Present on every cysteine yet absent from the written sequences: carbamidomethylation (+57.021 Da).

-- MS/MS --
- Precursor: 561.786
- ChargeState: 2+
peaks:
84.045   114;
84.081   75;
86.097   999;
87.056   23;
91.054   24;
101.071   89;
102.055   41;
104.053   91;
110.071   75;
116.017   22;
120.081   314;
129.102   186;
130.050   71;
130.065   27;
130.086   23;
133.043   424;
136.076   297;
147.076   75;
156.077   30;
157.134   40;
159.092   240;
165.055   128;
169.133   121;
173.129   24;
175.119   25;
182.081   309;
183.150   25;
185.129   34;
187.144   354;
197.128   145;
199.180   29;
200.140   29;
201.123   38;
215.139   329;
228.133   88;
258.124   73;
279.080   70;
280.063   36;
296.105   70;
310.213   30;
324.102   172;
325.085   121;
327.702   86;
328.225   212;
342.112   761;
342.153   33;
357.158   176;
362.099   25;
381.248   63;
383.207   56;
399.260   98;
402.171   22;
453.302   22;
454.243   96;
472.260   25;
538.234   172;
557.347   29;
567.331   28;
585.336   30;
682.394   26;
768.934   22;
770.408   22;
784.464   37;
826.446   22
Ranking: {"TLLAWPVCY": 0.99}
Modifications: only the fixed ones
Bond coverage: 7 of 8
Specificity: one end was not made by the enzyme
Stretches of unproven order: T1-L2
Peak identities: 86.097 immonium L/I, 133.043 immonium C(cam), 136.076 immonium Y, 157.134 LA-CO internal, 159.092 immonium W, 182.081 y1, 185.129 LA internal, 187.144 a2, 197.128 b2-H2O, 215.139 b2, 258.124 AW internal, 310.213 b3-H2O, 324.102 y2-H2O, 328.225 b3, 342.112 y2, 357.158 PVC internal, 381.248 b4-H2O, 383.207 WPV internal, 399.260 b4, 454.243 AWPV internal, 538.234 y4, 557.347 a5, 567.331 b5-H2O, 585.336 b5, 682.394 b6

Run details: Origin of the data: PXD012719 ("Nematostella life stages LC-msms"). Source species: Nematostella vectensis. The proteins had been digested by trypsin. These spectra were measured on Q Exactive. Fragments with a clear isotope pattern were recalculated as singly charged ions.